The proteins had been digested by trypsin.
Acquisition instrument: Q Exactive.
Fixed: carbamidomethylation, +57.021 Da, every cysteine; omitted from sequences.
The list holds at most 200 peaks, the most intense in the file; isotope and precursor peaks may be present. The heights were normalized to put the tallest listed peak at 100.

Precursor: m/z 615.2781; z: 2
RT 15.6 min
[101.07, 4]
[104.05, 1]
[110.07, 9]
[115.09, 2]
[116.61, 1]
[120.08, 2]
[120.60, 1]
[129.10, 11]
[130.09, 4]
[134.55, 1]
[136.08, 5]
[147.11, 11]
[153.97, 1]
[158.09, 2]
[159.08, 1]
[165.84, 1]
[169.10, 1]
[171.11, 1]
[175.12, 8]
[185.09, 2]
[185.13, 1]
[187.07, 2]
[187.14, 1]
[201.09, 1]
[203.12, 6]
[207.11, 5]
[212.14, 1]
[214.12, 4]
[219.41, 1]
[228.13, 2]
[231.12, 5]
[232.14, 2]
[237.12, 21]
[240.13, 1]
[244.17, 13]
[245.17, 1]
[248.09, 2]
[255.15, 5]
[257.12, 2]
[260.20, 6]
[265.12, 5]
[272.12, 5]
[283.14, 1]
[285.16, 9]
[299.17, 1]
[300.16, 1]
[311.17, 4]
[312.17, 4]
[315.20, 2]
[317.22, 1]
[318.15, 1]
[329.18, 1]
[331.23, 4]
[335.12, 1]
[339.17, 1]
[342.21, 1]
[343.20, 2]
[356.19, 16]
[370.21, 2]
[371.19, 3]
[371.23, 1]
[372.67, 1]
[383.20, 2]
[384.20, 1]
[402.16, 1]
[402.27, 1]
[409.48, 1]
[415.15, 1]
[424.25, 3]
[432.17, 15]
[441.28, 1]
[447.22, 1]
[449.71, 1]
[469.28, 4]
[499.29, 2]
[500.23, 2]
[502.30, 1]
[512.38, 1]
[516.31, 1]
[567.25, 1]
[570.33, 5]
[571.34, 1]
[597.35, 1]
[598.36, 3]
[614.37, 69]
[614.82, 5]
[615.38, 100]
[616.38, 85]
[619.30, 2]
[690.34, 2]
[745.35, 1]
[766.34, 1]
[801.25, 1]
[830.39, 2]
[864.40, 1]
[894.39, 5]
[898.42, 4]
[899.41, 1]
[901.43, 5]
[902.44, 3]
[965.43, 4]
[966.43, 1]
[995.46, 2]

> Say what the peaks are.
147.11 -> y1; 447.22 -> y4; 619.30 -> y6; 690.34 -> y7; 894.39 -> y9; 965.43 -> y10; 265.12 -> b2; 129.10 -> y1-H2O; 130.09 -> y1-NH3; 901.43 -> y10-CH4SO; 318.15 -> b3-H2O; 237.12 -> a2; 402.16 -> TGQD internal; 101.07 -> imm Q; 104.05 -> imm M; 136.08 -> imm Y; 902.44 -> y10-CH4SO iso1; 966.43 -> y10 iso1

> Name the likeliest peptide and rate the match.
TYAGM[Oxidation]AATGQDK [very high]

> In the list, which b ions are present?
b2.

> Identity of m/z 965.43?
The peak at m/z 965.43 belongs to y10, i.e. the last 10 residues (AGMAATGQDK), charge 1+.

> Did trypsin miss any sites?
No site was missed.

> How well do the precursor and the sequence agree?
Against the calculated m/z of 615.2770, the error is +1.8 ppm.